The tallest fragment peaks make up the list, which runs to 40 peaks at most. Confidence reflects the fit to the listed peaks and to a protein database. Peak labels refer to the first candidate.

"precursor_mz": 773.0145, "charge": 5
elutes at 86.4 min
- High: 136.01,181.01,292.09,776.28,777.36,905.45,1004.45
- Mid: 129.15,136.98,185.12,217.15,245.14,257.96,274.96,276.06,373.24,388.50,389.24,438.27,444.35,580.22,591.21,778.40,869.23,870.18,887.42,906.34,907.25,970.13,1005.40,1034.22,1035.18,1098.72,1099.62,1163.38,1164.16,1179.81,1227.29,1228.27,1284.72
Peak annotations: y4 at 438.27, y6 at 580.22, y8 at 776.28, y9 at 905.45, y10 at 1004.45, y29^3+ at 1034.22, b2 at 292.09, b3 at 389.24, b21^2+ at 1179.81, y1-H2O at 129.15, y9-H2O at 887.42, b2-NH3 at 274.96, b12-NH3 at 1284.72, imm Y at 136.01, y9 13C at 906.34, y10 13C at 1005.40
First choice: YQPFKPLSIGGIIILRDTSEEEEQLVEPVAAHGPK (strong)
PTMs: none; Calculated monoisotopic mass: 3860.0360 Da; Mass error: +0.0 ppm; Observed mass: 3860.036 Da; Stretches of unproven order: Y1-Q2, F4-P6, L7-E21, E22-L25, P28-V29, H32-K35

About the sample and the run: The origin of the sample is Xenopus laevis. Conditions of this sample: material: egg extract; extract: biotinylated H3.3 N-terminal tail peptide pull-down, streptavidin beads. Digest: trypsin. Spectra were recorded on Orbitrap Fusion using HCD fragmentation. Fragments were measured at unit resolution, so match them within 0.5 m/z.